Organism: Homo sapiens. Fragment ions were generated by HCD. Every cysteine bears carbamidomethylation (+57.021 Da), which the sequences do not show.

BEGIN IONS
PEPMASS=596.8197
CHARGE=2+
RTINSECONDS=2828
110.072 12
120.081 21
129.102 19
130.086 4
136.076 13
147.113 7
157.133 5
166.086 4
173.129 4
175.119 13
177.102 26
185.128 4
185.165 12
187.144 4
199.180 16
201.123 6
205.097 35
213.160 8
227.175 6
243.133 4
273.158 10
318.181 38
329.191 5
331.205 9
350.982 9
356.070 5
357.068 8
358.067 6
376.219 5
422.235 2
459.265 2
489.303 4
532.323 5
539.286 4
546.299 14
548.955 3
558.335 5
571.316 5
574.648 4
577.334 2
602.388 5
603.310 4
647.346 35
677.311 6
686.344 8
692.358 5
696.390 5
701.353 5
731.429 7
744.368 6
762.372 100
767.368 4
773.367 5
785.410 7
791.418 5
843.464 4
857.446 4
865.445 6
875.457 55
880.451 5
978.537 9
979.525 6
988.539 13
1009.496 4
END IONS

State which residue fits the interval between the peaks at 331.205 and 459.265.
The spacing of 128.060 matches glutamine (Q), whose residue mass is 128.059.

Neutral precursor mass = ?
Applying (m/z − 1.00728) × 2 yields 1191.625 Da.

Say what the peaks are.
  175.119 y1 +R
  331.205 y3 +GV
  459.265 y4 +Q
  762.372 y7 +DTS
  875.457 y8 +I
  988.539 y9 +L
  205.097 b2 +GF
  318.181 b3 +L
  744.368 y7-H2O
  857.446 y8-H2O
  177.102 a2
  199.180 int(LI-CO)
  227.175 int(LI)
  120.081 immonium F

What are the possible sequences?
GFLIDTSQGVR (0.99)

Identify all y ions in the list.
y1, y3, y4, y7, y8 and y9.

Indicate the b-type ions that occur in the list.
b2 and b3.

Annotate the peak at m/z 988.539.
m/z 988.539, ion y9, the last 9 residues (LIDTSQGVR), charge 1+.